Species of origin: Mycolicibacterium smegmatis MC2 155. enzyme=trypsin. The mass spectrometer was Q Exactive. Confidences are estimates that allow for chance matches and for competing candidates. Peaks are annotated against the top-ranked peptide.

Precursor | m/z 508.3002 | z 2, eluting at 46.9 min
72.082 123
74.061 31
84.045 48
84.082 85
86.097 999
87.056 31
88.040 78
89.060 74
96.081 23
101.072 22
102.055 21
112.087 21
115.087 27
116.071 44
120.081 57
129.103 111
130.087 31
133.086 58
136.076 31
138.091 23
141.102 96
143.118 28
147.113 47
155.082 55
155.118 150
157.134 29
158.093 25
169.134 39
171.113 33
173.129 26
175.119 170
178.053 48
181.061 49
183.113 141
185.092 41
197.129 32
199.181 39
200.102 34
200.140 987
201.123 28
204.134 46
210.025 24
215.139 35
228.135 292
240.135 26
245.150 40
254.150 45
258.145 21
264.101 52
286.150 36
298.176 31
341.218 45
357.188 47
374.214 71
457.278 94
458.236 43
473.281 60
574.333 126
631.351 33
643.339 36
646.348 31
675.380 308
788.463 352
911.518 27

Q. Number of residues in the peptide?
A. Number of residues: 9.

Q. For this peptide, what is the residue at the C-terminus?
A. R, arginine.

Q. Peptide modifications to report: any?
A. No modification to report.

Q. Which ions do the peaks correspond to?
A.
mz,ion
175.119,y1
374.214,y3
473.281,y4
574.333,y5
675.380,y6
788.463,y7
228.135,b2
341.218,b3
158.093,y1-NH3
286.150,y2-NH3
357.188,y3-NH3
87.056,a1
200.140,a2
143.118,int VA-CO
171.113,int VA
173.129,int TV-CO
183.113,int TV-H2O
197.129,int IT-H2O
200.102,int AQ
201.123,int TV
215.139,int IT
72.082,Imm-V
74.061,Imm-T
84.045,Imm-Q-NH3
86.097,Imm-L/I
101.072,Imm-Q
112.087,Imm-R-NH3

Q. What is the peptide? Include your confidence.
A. NIITTVAQR
Confidence: almost certain

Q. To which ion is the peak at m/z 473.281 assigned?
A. m/z 473.281 is due to y4, that is, the last 4 residues (VAQR), charge 1+.

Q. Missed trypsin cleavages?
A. None present.